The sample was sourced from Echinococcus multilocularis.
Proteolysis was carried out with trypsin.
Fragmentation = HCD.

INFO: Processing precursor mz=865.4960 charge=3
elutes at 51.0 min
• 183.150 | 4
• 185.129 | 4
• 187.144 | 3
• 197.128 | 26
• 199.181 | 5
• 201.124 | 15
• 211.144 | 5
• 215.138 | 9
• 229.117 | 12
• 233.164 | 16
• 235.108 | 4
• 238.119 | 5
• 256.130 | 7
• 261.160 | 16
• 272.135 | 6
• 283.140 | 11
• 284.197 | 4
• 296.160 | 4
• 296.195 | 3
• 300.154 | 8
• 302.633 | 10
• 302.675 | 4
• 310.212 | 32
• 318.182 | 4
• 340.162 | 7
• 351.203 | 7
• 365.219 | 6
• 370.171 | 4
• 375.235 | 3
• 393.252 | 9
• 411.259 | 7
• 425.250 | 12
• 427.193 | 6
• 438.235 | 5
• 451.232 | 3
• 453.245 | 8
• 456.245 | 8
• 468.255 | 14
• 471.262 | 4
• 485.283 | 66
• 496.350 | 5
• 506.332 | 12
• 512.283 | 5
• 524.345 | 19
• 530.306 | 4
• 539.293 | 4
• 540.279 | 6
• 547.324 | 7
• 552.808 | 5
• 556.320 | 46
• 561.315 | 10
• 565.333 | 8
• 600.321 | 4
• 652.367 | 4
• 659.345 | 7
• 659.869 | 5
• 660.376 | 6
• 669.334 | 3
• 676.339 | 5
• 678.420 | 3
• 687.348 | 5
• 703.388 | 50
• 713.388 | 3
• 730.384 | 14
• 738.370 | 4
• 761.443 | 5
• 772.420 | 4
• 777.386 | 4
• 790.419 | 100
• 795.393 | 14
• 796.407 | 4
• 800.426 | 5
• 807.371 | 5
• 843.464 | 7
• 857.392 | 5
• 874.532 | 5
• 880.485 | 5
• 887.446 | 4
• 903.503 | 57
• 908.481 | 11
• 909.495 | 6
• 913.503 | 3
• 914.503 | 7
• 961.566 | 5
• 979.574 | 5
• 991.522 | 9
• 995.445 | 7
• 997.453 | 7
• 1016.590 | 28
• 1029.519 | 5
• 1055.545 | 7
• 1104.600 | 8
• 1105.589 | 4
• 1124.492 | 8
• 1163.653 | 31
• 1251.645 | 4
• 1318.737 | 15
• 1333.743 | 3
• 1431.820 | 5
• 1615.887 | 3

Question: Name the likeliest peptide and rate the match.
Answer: LTLPVPASISPGQGIFLISFAPVNR
Posterior probability: 99%

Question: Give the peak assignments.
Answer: y7+ (790.419), y4+ (485.283), y8+ (903.503), y6+ (703.388), y5+ (556.320), b3-H2O+ (310.212), y10+ (1163.653), y9+ (1016.590), b2-H2O+ (197.128), b5+ (524.345), int(IF) (261.160), int(IF-CO) (233.164), int(SI) (201.124), b14+ (1318.737), y4-NH3+ (468.255), b5-H2O+ (506.332), int(PGQ) (283.140), b2+ (215.138), int(PASIS) (456.245), int(PGQGI) (453.245), int(PVPASI) (565.333), int(TLPV) (411.259), int(PGQG) (340.162), y16-NH3++ (843.464), int(PAS) (256.130), y2-NH3+ (272.135), int(PVPA) (365.219), int(LP) (211.144), b10+ (979.574), b9-H2O+ (874.532), int(PAS-H2O) (238.119), b10-H2O+ (961.566), a5+ (496.350), b15+ (1431.820), int(GIF) (318.182), int(SPGQ) (370.171), int(LP-CO) (183.150), y5-NH3+ (539.293), int(SF) (235.108), y15+ (1615.887), a2+ (187.144)

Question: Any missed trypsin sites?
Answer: No missed cleavages.

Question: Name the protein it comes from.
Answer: Expressed conserved protein (EmuJ_000470500, A0A068Y2Z9), residues 371 to 395.

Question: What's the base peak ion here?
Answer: The ion y7+ gives the peak at m/z 790.419; it corresponds to the last 7 residues (SFAPVNR), charge 1+.

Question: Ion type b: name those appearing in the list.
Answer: b2, b5, b10, b14 and b15.